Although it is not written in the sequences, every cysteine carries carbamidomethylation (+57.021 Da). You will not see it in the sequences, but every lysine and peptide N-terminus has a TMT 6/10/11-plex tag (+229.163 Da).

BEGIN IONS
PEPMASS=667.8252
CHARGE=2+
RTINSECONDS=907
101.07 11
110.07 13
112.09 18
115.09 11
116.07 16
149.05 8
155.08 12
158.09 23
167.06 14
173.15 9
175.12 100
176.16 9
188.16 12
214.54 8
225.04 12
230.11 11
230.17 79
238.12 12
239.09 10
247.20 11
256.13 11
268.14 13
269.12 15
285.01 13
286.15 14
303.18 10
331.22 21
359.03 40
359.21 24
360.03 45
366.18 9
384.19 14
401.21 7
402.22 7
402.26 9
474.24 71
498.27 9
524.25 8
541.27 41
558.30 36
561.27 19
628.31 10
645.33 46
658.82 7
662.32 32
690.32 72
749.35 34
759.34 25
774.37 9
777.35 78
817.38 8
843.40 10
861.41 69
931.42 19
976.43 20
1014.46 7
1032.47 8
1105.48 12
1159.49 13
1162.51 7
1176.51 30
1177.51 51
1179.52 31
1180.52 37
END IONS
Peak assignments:
| m/z | ion |
|---|---|
| 175.12 | y1 |
| 303.18 | y2 |
| 558.30 | y5 |
| 645.33 | y6 |
| 774.37 | y7 |
| 861.41 | y8 |
| 976.43 | y9 |
| 359.21 | b1 |
| 474.24 | b2 |
| 561.27 | b3 |
| 690.32 | b4 |
| 777.35 | b5 |
| 931.42 | b7 |
| 1032.47 | b8 |
| 158.09 | y1-NH3 |
| 286.15 | y2-NH3 |
| 541.27 | y5-NH3 |
| 628.31 | y6-NH3 |
| 843.40 | y8-H2O |
| 759.34 | b5-H2O |
| 1014.46 | b8-H2O |
| 331.22 | a1 |
| 662.32 | a4 |
| 749.35 | a5 |
| 658.82 | precursor-H2O++ |
| 155.08 | int(PG) |
| 230.11 | int(TQ) |
| 238.12 | int(PGT-H2O) |
| 256.13 | int(PGT) |
| 384.19 | int(PGTQ) |
| 101.07 | Q immonium |
| 112.09 | R-NH3 immonium |
| 230.17 | cleaved tag |
Sequence: EDSESPGTQR 99%
Modified residues: only the fixed ones | Elemental formula: C50[13C]4H88N15[15N]O23 | Precursor mass error: +3.4 ppm | Bond coverage: 8 of 9 | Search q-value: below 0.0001 | From protein: Jupiter microtubule associated homolog 1 (Jpt1, P97825) | Observed mass: 1333.636 Da | Order not fixed by the main ion series: P6-G7

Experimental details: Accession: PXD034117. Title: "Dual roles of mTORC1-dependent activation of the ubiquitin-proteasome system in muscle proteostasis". Material from Mus musculus was analysed. Recorded for this sample: material: skeletal muscle. The sample was digested using trypsin. The mass spectrometer was Q Exactive HF.